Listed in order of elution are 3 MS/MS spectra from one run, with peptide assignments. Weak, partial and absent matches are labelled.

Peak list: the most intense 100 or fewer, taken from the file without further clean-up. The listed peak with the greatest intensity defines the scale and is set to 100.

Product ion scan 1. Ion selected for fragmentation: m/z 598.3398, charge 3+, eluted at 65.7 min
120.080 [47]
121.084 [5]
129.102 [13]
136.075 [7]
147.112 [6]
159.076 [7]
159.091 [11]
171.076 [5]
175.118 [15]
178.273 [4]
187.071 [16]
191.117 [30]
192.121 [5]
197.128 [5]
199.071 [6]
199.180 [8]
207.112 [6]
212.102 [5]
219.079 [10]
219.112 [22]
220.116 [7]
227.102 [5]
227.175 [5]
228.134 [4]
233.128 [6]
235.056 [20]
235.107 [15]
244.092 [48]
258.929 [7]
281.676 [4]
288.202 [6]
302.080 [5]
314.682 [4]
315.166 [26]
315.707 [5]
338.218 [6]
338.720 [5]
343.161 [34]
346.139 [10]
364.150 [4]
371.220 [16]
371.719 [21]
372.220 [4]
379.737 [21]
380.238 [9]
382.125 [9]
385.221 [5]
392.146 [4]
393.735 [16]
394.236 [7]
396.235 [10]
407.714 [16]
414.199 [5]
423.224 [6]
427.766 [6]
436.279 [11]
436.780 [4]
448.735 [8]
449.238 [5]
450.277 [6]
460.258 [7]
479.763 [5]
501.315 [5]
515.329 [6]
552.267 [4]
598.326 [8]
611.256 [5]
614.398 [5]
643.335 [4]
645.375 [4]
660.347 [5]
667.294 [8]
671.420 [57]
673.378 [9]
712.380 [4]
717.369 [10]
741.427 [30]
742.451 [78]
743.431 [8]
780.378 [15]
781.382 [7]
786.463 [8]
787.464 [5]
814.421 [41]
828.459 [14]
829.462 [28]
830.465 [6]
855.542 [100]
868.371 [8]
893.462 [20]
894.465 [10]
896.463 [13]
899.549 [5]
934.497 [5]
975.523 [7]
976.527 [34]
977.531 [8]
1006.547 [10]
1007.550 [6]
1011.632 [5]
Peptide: RKPYQIILLDEFEK selected as M+1 (confidence 0.90)
Modifications: none
Formula: C84H134N20O23
Calculated mass: 1790.9931 Da
Precursor neutral mass: 1791.998 Da (M+1 peak)
Fragment assignments: 120.08: Imm-F; 121.08: Imm-F isotope; 129.10: y(1)-H2O; 136.08: Imm-Y; 147.11: y(1); 385.22: b(6)-NH3++; 393.74: b(6)++; 394.24: b(6)++ isotope; 423.22: y(3); 450.28: b(7)++; 552.27: y(4); 667.29: y(5); 673.38: b(5); 780.38: y(6); 781.38: y(6) isotope; 786.46: b(6); 787.46: b(6) isotope; 893.46: y(7); 894.47: y(7) isotope; 899.55: b(7); 1006.55: y(8); 1007.55: y(8) isotope

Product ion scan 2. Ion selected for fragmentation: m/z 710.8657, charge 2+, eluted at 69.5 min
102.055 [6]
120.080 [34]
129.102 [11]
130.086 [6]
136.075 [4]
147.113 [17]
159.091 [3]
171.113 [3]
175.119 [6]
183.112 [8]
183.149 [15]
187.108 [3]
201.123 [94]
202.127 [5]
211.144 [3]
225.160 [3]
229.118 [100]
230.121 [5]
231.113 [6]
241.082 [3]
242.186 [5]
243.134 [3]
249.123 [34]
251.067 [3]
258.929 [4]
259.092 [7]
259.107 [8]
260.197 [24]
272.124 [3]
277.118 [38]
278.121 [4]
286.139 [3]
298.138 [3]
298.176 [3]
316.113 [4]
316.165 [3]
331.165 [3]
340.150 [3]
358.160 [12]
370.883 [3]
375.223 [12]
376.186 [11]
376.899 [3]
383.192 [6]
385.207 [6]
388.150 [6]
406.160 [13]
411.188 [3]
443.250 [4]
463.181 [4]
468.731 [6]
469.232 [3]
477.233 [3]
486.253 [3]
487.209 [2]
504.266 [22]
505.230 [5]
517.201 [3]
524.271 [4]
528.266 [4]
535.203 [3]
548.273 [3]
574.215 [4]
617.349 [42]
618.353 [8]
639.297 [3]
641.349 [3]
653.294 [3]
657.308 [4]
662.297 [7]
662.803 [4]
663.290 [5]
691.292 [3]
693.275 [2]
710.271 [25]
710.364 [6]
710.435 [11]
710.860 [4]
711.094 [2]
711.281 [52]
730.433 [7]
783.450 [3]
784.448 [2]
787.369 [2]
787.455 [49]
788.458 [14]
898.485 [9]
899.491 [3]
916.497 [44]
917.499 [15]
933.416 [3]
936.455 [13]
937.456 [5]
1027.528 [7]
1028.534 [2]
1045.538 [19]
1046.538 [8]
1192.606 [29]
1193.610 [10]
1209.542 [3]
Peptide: unassigned
Precursor neutral mass: 1419.717 Da

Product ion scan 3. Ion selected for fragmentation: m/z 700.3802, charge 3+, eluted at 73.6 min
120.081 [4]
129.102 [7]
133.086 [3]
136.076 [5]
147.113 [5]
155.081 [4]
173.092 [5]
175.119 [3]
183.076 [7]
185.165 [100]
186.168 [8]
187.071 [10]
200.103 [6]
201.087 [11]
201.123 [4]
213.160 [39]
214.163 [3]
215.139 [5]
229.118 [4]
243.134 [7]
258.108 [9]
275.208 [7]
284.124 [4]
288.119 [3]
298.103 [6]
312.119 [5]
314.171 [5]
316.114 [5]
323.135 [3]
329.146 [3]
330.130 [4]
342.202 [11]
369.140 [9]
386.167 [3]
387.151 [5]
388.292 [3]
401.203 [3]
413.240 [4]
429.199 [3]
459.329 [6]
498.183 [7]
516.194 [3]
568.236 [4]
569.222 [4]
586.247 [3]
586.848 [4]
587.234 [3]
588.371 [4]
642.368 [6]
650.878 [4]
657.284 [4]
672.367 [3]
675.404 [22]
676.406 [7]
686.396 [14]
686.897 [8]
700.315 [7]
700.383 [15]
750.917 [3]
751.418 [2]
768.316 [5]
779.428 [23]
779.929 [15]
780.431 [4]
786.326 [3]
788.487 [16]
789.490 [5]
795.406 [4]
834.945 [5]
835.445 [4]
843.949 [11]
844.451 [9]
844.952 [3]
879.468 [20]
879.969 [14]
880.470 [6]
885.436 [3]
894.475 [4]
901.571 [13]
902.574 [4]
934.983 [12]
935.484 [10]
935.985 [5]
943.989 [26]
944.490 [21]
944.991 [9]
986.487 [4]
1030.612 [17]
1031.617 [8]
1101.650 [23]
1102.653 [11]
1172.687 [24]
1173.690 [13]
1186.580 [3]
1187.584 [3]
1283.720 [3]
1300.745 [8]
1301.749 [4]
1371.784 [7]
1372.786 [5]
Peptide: none found
Precursor neutral mass: 2098.119 Da

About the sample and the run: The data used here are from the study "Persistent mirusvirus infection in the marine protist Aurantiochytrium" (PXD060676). Cell pellets lysed in NP-40/deoxycholate buffer, benzonase-treated, SDS/DTT denatured, alkylated, bead-based (SP3-like) cleanup, trypsin/Lys-C digestion, SPE desalting; nanoLC C18 on Orbitrap Fusion Lumos, DDA or DIA with three gas-phase m/z range injections. Experimental condition: organism: Aurantiochytrium limacinum; strain: ATCC MYA-1381. Proteolysis was carried out with trypsin. Run on Orbitrap Fusion Lumos, fragmented with HCD.